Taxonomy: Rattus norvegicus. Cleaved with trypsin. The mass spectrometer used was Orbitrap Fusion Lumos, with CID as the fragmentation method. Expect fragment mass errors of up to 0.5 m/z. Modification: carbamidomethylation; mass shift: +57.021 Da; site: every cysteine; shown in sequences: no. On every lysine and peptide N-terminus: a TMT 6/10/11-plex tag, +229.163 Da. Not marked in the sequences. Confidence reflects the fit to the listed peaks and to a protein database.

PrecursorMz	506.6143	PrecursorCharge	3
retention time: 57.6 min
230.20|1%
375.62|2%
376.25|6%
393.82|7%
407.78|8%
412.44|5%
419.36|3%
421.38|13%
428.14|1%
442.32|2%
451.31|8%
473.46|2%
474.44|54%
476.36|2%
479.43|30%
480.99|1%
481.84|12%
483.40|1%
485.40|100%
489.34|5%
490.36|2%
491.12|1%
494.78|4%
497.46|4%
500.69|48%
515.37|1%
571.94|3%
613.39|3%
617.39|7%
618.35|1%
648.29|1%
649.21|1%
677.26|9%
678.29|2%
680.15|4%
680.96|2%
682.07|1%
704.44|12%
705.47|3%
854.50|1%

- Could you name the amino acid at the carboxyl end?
  That is lysine (K).

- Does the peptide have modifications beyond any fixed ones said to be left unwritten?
  Yes, it bears oxidation on M1.

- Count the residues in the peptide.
  8 amino acid residues.

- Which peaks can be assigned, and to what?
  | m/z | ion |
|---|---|
| 376.25 | y1 |
| 489.34 | y2 |
| 617.39 | y3 |
| 704.44 | y4 |
| 421.38 | y5^2 |
| 677.26 | b3 |
| 407.78 | b4^2 |
| 451.31 | b5^2 |
| 500.69 | parent-H2O^3 |
| 490.36 | y2 M+1 |
| 618.35 | y3 M+1 |
| 678.29 | b3 M+1 |
| 705.47 | y4 M+1 |

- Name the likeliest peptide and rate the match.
  M[Oxidation]YHHSQLK - confident, 98%

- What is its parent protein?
  Aldo-keto reductase family 7 member A3 (Akr7a3, P38918), residues 267 to 274.

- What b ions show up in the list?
  b3, b4 and b5.